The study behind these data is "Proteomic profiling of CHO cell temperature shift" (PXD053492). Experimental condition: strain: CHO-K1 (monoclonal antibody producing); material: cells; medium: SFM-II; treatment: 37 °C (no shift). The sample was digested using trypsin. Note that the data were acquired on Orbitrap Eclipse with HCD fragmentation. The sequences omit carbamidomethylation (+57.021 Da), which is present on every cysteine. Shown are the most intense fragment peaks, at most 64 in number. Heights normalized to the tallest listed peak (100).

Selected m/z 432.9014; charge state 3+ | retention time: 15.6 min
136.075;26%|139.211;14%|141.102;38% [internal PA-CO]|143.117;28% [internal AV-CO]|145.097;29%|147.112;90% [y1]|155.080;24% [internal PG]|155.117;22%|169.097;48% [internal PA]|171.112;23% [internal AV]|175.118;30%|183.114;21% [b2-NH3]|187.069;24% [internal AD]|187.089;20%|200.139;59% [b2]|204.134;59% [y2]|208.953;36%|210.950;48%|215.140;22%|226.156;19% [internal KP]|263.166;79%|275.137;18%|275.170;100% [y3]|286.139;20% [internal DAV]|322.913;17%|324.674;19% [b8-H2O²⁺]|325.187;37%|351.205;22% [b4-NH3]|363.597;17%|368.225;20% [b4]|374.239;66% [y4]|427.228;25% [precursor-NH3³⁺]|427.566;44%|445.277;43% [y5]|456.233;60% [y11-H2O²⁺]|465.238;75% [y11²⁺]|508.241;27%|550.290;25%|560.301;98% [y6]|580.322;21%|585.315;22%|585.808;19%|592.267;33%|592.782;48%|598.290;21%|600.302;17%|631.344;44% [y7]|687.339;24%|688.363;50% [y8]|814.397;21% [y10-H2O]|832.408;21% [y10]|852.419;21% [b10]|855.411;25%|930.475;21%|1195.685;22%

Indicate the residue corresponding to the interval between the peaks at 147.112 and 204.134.
The interval measures 57.022 and matches glycine (G), residue mass 57.021.

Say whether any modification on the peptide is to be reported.
No modification to report.

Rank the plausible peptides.
AKPAPGSGADAVAGK [very high]

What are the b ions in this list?
b2, b4 and b10.

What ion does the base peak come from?
The signal at m/z 275.170 corresponds to y3, namely the last 3 residues (AGK), charge 1+.

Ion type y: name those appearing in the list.
y1, y2, y3, y4, y5, y6, y7, y8, y10 and y11.

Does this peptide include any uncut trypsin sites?
Zero.